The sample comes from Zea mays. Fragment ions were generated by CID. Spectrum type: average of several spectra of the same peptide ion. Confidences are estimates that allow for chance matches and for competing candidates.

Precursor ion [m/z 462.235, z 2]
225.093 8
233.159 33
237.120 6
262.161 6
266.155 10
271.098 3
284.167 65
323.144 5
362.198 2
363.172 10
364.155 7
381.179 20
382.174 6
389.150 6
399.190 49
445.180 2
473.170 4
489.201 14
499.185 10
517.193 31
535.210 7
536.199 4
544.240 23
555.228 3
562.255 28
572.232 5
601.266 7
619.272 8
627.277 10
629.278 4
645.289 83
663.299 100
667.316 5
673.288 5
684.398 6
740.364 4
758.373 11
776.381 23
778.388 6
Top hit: FITYN[+0.9840]HK (99%)
Formula: C44H62N10O12; Theoretical neutral mass: 922.4549 Da; Share of listed intensity explained: 76%; Bond coverage: 5 of 6; Order not fixed by the main ion series: H6-K7
Annotation: y5 663.30 | y5-H2O 645.29 | y2 284.17 | y3 399.19 | a2 233.16 | int(TYN[+0.9840]H) 517.19 | y4 562.26 | y6 776.38 | y4-H2O 544.24 | y3-H2O 381.18 | y6-H2O 758.37 | y2-H2O 266.16 | y5-H2O++ 323.14 | b3 362.20